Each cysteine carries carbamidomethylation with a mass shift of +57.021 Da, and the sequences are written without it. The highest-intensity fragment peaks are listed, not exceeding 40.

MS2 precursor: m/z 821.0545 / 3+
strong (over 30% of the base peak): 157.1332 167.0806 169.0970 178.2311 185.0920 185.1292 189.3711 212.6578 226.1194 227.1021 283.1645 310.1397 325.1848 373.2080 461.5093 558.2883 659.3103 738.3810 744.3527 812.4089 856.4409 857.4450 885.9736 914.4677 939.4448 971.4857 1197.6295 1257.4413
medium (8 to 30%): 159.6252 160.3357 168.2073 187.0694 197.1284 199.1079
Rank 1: LAAS[+79.9663]LGFS[+79.9663]VDKLQNIADANPEK (prob. 0.90)
PTMs: phosphorylation on S4 and phosphorylation on S8 | Elemental formula: C101H167N27O40P2 | Bond coverage: 6 of 21 | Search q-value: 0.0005 | Protein match: Lysosomal-trafficking regulator (Lyst, P97412) | Protein's organism: Mus musculus | Measured neutral mass: 2460.142 Da | Stretches of unproven order: L1-A2, A3-Q13, A16-D17, A18-N19, P20-K22
Peak assignments: a2 (157.1332), b2 (185.1292), b4-H3PO4 (325.1848), y3 (373.2080), y5 (558.2883), y7 (744.3527), y15-H3PO4(2+) (812.4089), y8 (857.4450), y17-H3PO4(2+) (914.4677), y9 (971.4857)

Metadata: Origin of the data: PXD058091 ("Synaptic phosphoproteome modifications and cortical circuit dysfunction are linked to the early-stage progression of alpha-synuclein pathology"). Source species: Mus musculus. Sample conditions: strain: C57; material: sensorimotor cortex homogenate; treatment: monomeric alpha-synuclein (control); time: 3 months post-injection; extract: phosphopeptide enrichment (PolyMAC). Proteins were digested with trypsin. Acquisition: HCD on Orbitrap Fusion Lumos.